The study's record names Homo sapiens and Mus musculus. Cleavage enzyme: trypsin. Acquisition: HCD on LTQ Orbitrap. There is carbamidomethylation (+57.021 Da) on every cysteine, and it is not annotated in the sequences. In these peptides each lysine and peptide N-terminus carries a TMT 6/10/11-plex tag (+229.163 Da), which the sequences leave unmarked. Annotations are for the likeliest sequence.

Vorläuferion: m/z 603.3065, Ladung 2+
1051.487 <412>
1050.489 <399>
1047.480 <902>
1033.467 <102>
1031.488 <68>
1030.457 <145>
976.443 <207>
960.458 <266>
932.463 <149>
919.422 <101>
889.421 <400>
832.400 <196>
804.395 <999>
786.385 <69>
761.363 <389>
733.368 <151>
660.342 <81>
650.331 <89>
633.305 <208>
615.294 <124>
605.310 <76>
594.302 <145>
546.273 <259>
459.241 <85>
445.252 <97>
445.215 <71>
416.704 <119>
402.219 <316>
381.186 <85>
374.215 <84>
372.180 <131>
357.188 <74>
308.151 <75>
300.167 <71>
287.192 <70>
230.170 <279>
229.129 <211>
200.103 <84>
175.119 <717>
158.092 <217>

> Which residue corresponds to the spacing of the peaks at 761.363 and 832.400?
gap=71.037; residue=alanine (A); residue mass=71.037

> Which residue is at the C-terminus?
R, arginine.

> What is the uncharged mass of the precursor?
First m/z − 1.00728, then × 2: 1204.598 Da.

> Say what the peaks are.
y1 (175.119), y3 (374.215), y4 (445.252), y6 (660.342), y9 (919.422), b1 (287.192), b4 (546.273), b6 (761.363), b7 (832.400), b9 (1031.488), y1-NH3 (158.092), y3-NH3 (357.188), a6 (733.368), p-H2O++ (594.302), whole tag (230.170)

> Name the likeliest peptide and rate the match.
GSGDQSAAQR (fairly confident); or GSGDSQAAQR (doubtful)

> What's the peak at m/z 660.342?
Identity of m/z 660.342: y6 - the last 6 residues (QSAAQR), charge 1+.

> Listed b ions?
b1, b4, b6, b7 and b9.